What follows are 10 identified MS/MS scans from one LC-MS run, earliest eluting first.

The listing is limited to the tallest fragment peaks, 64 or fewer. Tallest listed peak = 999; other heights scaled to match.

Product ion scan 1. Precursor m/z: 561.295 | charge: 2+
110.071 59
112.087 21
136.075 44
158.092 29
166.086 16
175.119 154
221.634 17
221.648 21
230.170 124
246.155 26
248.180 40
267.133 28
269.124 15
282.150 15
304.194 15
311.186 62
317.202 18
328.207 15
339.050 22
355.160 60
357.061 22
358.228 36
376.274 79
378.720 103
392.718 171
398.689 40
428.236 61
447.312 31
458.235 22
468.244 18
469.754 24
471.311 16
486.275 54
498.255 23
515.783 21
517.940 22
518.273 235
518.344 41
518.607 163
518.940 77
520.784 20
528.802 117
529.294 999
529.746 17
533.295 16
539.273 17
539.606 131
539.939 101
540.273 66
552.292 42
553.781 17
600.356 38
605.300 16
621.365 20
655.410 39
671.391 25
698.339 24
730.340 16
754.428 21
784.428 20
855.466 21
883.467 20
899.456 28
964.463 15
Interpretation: [+229.1629]-QLEAM[+15.9949]ER
Estimated confidence: 90%
Order not shown by the fragments: M5-E6
Annotated peaks: 175.119 [y1 +R], 358.228 [b1 +[+229.1629]-Q], 471.311 [b2 +L], 600.356 [b3 +E], 671.391 [b4 +A], 158.092 [y1-NH3], 458.235 [y4-CH4SO], 754.428 [b5-CH4SO], 883.467 [b6-CH4SO], 529.294 [parent-CH4SO++], 552.292 [parent-H2O++], 112.087 [R-NH3 immonium], 230.170 [tag ion]

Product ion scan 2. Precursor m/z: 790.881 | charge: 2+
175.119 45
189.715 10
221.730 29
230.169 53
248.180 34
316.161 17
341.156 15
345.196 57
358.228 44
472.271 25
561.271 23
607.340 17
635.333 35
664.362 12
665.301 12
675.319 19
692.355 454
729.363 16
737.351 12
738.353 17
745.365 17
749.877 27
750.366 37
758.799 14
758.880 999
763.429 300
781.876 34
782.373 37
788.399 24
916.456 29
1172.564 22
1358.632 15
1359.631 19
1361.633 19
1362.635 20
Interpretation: [+229.1629]-DSENLQGGM[+15.9949]ASAR
Estimated confidence: 90%
Order not shown by the fragments: S2-E3, G7-A12
Annotated peaks: 175.119 [y1 +R], 665.301 [y7], 345.196 [b1 +[+229.1629]-D], 561.271 [b3 +SE], 675.319 [b4 +N], 788.399 [b5 +L], 916.456 [b6 +Q], 316.161 [y3-NH3], 729.363 [y8-CH4SO], 1172.564 [y12-CH4SO], 758.880 [parent-CH4SO++], 781.876 [parent-H2O++], 782.373 [parent-NH3++], 230.169 [tag ion]

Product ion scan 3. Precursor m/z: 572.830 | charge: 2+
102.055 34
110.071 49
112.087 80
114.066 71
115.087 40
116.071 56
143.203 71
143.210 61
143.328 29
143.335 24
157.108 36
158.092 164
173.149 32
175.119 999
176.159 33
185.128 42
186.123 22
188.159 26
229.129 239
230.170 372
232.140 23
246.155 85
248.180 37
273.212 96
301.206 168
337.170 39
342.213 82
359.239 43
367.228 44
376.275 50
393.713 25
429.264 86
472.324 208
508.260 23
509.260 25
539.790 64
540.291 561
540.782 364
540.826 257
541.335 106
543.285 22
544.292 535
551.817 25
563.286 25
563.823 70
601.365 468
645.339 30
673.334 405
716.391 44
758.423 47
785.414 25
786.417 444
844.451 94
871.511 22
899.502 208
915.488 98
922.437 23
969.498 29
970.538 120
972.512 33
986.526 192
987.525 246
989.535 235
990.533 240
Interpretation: [+229.1629]-AQDEIIAR
Estimated confidence: 99%
Order not shown by the fragments: none
Annotated peaks: 175.119 [y1 +R], 246.155 [y2 +A], 359.239 [y3 +I], 472.324 [y4 +I], 601.365 [y5 +E], 716.391 [y6 +D], 844.451 [y7 +Q], 301.206 [b1 +[+229.1629]-A], 429.264 [b2 +Q], 544.292 [b3 +D], 673.334 [b4 +E], 786.417 [b5 +I], 899.502 [b6 +I], 970.538 [b7 +A], 157.108 [y1-H2O], 158.092 [y1-NH3], 229.129 [y2-NH3], 342.213 [y3-NH3], 273.212 [a1], 645.339 [a4], 758.423 [a5], 871.511 [a6], 563.823 [parent-H2O++], 185.128 [internal-IA], 102.055 [E immonium], 112.087 [R-NH3 immonium], 230.170 [tag ion]

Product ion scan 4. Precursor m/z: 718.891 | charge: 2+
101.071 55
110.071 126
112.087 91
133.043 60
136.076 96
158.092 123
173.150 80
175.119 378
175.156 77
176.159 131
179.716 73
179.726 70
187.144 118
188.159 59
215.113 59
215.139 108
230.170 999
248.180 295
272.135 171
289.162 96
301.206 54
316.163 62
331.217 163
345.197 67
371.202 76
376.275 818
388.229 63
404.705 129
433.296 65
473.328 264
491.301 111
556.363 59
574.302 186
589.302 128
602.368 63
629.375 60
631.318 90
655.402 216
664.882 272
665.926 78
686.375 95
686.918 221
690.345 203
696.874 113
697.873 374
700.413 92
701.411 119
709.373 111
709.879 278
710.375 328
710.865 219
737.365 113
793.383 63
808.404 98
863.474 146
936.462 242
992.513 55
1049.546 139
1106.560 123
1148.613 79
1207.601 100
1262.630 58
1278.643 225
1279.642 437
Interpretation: [+229.1629]-TNEYAQLVGGR
Estimated confidence: 99%
Order not shown by the fragments: none
Annotated peaks: 175.119 [y1 +R], 289.162 [y3 +GG], 388.229 [y4 +V], 629.375 [y6 +QL], 700.413 [y7 +A], 863.474 [y8 +Y], 992.513 [y9 +E], 1106.560 [y10 +N], 331.217 [b1 +[+229.1629]-T], 574.302 [b3 +NE], 737.365 [b4 +Y], 808.404 [b5 +A], 936.462 [b6 +Q], 1049.546 [b7 +L], 1148.613 [b8 +V], 158.092 [y1-NH3], 215.113 [y2-NH3], 272.135 [y3-NH3], 371.202 [y4-NH3], 709.373 [a4], 709.879 [parent-H2O++], 710.375 [parent-NH3++], 101.071 [Q immonium], 112.087 [R-NH3 immonium], 136.076 [Y immonium], 230.170 [tag ion]

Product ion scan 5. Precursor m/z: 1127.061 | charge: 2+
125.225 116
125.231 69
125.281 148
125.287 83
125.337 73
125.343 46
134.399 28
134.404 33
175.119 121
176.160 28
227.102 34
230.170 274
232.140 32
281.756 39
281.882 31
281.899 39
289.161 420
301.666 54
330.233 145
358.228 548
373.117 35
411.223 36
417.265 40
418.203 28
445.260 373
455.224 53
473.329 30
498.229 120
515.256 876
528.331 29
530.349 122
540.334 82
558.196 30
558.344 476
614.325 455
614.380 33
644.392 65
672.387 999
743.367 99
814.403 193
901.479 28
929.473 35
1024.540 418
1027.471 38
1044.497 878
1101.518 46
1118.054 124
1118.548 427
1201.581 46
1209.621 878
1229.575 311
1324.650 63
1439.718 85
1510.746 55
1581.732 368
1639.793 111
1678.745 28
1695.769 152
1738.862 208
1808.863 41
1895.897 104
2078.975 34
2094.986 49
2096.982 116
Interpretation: [+229.1629]-QSINPC[+57.0215]DGQPIAEVPEGGR
Estimated confidence: 99%
Order not shown by the fragments: P5-C6, P10-I11
Annotated peaks: 175.119 [y1 +R], 232.140 [y2 +G], 289.161 [y3 +G], 418.203 [y4 +E], 515.256 [y5 +P], 614.325 [y6 +V], 743.367 [y7 +E], 814.403 [y8 +A], 1024.540 [y10 +PI], 1209.621 [y12 +GQ], 1324.650 [y13 +D], 1581.732 [y15 +PC[+57.0215]], 1695.769 [y16 +N], 1808.863 [y17 +I], 1895.897 [y18 +S], 358.228 [b1 +[+229.1629]-Q], 445.260 [b2 +S], 558.344 [b3 +I], 672.387 [b4 +N], 929.473 [b6 +PC[+57.0215]], 1044.497 [b7 +D], 1101.518 [b8 +G], 1229.575 [b9 +Q], 1439.718 [b11 +PI], 1510.746 [b12 +A], 1639.793 [b13 +E], 1738.862 [b14 +V], 498.229 [y5-NH3], 1678.745 [y16-NH3], 540.334 [b3-H2O], 1027.471 [b7-NH3], 330.233 [a1], 417.265 [a2], 530.349 [a3], 644.392 [a4], 901.479 [a6], 1201.581 [a9], 1118.054 [parent-H2O++], 1118.548 [parent-NH3++], 227.102 [internal-PE], 373.117 [internal-PC[+57.0215]D], 411.223 [internal-PIAE], 558.196 [internal-PC[+57.0215]DGQ], 230.170 [tag ion]

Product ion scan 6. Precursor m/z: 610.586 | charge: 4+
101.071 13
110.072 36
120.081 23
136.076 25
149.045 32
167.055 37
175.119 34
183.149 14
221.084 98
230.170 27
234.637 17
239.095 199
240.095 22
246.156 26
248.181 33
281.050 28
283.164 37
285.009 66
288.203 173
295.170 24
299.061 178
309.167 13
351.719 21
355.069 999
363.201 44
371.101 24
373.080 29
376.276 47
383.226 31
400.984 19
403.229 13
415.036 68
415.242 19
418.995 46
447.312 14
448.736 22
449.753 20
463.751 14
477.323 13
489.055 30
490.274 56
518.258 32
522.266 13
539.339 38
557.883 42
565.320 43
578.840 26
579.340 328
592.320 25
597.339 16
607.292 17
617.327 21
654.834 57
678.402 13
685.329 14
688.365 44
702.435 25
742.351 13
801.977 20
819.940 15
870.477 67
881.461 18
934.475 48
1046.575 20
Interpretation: [+229.1629]-QC[+57.0215]VALGGEVIHGPVDIPHVGR
Estimated confidence: 90%
Order not shown by the fragments: Q1-C2, G6-I10, G12-D15, H18-G20
Annotated peaks: 175.119 [y1 +R], 234.637 [y4++ +HVG], 565.320 [y5 +P], 283.164 [y5++], 678.402 [y6 +I], 1046.575 [y10], 592.320 [y11++ +H], 819.940 [y16++], 518.258 [b2 +[+229.1629]-QC[+57.0215]], 617.327 [b3 +V], 688.365 [b4 +A], 881.461 [b15++], 101.071 [Q immonium], 110.072 [H immonium], 230.170 [tag ion]

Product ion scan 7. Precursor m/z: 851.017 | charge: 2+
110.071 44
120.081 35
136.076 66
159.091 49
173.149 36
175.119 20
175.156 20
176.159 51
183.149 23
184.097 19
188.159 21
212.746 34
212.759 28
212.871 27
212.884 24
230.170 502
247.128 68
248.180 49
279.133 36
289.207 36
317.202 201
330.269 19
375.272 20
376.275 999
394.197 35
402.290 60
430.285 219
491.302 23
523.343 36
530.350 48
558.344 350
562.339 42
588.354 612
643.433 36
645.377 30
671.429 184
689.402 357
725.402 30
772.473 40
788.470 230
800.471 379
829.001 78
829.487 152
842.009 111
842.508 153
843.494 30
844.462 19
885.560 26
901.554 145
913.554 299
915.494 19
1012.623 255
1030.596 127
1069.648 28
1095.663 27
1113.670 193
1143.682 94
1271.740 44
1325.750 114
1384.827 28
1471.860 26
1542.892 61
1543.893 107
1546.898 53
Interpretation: [+229.1629]-SLQLEIVTPDK[+229.1629]
Estimated confidence: 99%
Order not shown by the fragments: none
Annotated peaks: 376.275 [y1 +K[+229.1629]], 491.302 [y2 +D], 588.354 [y3 +P], 689.402 [y4 +T], 788.470 [y5 +V], 901.554 [y6 +I], 1030.596 [y7 +E], 1143.682 [y8 +L], 1271.740 [y9 +Q], 1384.827 [y10 +L], 317.202 [b1 +[+229.1629]-S], 430.285 [b2 +L], 558.344 [b3 +Q], 671.429 [b4 +L], 800.471 [b5 +E], 913.554 [b6 +I], 1012.623 [b7 +V], 1113.670 [b8 +T], 1325.750 [b10 +PD], 1095.663 [b8-H2O], 289.207 [a1], 402.290 [a2], 530.350 [a3], 643.433 [a4], 772.473 [a5], 885.560 [a6], 842.009 [parent-H2O++], 230.170 [tag ion], 842.508 [parent-H2O++ isotope]

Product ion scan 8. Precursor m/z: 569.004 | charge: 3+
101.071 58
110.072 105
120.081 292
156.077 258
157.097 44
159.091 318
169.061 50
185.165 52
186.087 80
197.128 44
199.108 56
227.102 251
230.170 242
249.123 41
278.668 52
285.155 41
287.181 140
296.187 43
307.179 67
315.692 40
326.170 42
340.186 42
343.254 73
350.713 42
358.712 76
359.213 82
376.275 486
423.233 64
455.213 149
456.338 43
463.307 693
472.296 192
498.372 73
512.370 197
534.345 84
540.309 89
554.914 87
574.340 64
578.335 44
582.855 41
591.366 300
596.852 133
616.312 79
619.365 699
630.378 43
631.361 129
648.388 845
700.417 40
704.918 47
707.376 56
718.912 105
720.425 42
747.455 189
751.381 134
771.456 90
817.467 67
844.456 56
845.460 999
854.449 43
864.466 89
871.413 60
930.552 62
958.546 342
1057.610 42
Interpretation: [+229.1629]-ELFPEIVGQSK[+229.1629]
Estimated confidence: 99%
Order not shown by the fragments: P4-E5
Annotated peaks: 376.275 [y1 +K[+229.1629]], 463.307 [y2 +S], 591.366 [y3 +Q], 296.187 [y3++], 648.388 [y4 +G], 747.455 [y5 +V], 359.213 [b1 +[+229.1629]-E], 472.296 [b2 +L], 619.365 [b3 +F], 845.460 [b5 +PE], 958.546 [b6 +I], 1057.610 [b7 +V], 574.340 [y3-NH3], 287.181 [y3-H2O++], 630.378 [y4-H2O], 631.361 [y4-NH3], 315.692 [y4-H2O++], 817.467 [a5], 930.552 [a6], 157.097 [internal-VG], 186.087 [internal-GQ], 199.108 [internal-PE-CO], 227.102 [internal-PE], 285.155 [internal-VGQ], 340.186 [internal-PEI], 101.071 [Q immonium], 120.081 [F immonium], 230.170 [tag ion]

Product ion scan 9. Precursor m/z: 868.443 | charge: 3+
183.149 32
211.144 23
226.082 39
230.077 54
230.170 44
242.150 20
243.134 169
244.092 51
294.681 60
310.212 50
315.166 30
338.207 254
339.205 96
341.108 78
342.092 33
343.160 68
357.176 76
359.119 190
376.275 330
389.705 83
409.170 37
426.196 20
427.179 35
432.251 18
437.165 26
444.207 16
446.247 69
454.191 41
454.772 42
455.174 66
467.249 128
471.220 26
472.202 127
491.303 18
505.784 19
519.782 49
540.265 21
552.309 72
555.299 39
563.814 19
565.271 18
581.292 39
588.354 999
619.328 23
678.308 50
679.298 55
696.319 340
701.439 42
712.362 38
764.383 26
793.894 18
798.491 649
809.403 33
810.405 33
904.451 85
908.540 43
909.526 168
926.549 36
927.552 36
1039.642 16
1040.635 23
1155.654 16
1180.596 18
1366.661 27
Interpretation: [+229.1629]-NAHPELFAQGEYLPLEFEGGR
Estimated confidence: 90%
Order not shown by the fragments: N1-H3, P4-E5, G10-E11, P14-E16, F17-R21
Annotated peaks: 565.271 [y5], 904.451 [y8 +PLE], 1180.596 [y10 +YL], 1366.661 [y12 +GE], 552.309 [b3 +[+229.1629]-NAH], 389.705 [b5++ +PE], 446.247 [b6++ +L], 519.782 [b7++ +F], 555.299 [b8++ +A], 619.328 [b9++ +Q], 712.362 [b11++ +GE], 793.894 [b12++ +Y], 230.170 [tag ion]

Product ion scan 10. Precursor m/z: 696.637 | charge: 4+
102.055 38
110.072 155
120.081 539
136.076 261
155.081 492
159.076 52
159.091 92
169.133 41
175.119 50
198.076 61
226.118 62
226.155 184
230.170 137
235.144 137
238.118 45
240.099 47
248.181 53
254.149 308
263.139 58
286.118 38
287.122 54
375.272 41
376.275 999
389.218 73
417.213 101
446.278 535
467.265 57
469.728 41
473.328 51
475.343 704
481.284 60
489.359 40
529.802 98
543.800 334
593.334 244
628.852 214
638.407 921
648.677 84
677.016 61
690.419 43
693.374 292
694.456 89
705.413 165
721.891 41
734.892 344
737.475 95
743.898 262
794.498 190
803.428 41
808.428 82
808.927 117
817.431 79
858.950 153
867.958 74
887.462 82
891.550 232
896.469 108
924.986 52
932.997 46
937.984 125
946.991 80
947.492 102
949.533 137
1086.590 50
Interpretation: [+229.1629]-FLSQPFHVAETFTGTPGVYVK[+229.1629]
Estimated confidence: 99%
Order not shown by the fragments: F1-Q4, P5-F6
Annotated peaks: 376.275 [y1 +K[+229.1629]], 475.343 [y2 +V], 638.407 [y3 +Y], 737.475 [y4 +V], 794.498 [y5 +G], 891.550 [y6 +P], 446.278 [y6++], 705.413 [b4], 949.533 [b6 +PF], 1086.590 [b7 +H], 543.800 [b7++], 593.334 [b8++ +V], 628.852 [b9++ +A], 693.374 [b10++ +E], 743.898 [b11++ +T], 817.431 [b12++ +F], 867.958 [b13++ +T], 896.469 [b14++ +G], 946.991 [b15++ +T], 734.892 [b11-H2O++], 808.428 [b12-H2O++], 858.950 [b13-H2O++], 887.462 [b14-H2O++], 937.984 [b15-H2O++], 155.081 [internal-PG], 159.076 [internal-TG], 226.118 [internal-QP], 235.144 [internal-VY-CO], 254.149 [internal-PGV], 263.139 [internal-VY], 417.213 [internal-PGVY], 102.055 [E immonium], 110.072 [H immonium], 120.081 [F immonium], 136.076 [Y immonium], 230.170 [tag ion], 808.927 [b12-H2O++ isotope], 947.492 [b15++ isotope]

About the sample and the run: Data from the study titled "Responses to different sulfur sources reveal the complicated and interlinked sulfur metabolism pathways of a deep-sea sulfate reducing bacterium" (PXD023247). Sampled organism(s): Oceanidesulfovibrio marinus. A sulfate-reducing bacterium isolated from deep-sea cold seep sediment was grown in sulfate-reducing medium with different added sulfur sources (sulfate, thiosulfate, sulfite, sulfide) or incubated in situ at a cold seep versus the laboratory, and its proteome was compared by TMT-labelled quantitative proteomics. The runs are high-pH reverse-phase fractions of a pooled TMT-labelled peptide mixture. Sample details: run type: fraction series; strain: CS1; material: cells. Digestion of the proteins employed trypsin. Fragmentation by HCD; spectra measured on Q Exactive Plus.